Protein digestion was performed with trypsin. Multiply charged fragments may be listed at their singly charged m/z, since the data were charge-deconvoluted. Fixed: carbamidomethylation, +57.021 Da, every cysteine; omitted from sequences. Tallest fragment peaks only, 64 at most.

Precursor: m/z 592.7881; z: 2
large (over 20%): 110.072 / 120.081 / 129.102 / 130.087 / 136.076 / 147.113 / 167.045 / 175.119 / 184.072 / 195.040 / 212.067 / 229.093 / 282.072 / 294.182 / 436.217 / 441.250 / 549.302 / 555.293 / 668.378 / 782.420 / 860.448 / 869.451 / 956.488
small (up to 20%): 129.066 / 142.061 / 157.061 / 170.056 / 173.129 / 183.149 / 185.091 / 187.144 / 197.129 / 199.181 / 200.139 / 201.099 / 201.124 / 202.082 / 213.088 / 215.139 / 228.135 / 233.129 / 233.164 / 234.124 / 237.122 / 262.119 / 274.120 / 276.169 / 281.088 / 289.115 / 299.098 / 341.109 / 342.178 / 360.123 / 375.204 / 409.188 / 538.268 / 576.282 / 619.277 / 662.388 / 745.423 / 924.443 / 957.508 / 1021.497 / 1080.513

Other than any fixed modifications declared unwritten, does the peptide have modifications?
The answer is no.

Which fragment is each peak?
y1 at 147.113, y2 at 294.182, y3 at 441.250, y4 at 555.293, y5 at 668.378, y6 at 782.420, y7 at 869.451, y8 at 956.488, b2 at 229.093, y1-18 at 129.102, y1-17 at 130.087, y2-18 at 276.169, y4-17 at 538.268, b2-17 at 212.067, b3-17 at 299.098, a2 at 201.099, int. NS-18 at 184.072, int. NI-28 at 200.139, int. NS at 202.082, int. NI at 228.135, int. NF-28 at 234.124, int. NF at 262.119, int. NSS at 289.115, int. NIN at 342.178, int. INF at 375.204, int. NFF at 409.188, F immonium at 120.081

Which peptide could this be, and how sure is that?
  NNSSNINFFK (99%)

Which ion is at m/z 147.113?
m/z: 147.113 | Ion: y1 | Description: the last residue (K), charge 1+

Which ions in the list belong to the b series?
b2.

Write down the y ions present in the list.
y1, y2, y3, y4, y5, y6, y7 and y8.

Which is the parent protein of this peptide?
General vesicular transport factor p115 (LOC118271955, A0A9R0DN09, Spodoptera frugiperda), residues 245 to 254; the same sequence is also encoded elsewhere (other genes: 2).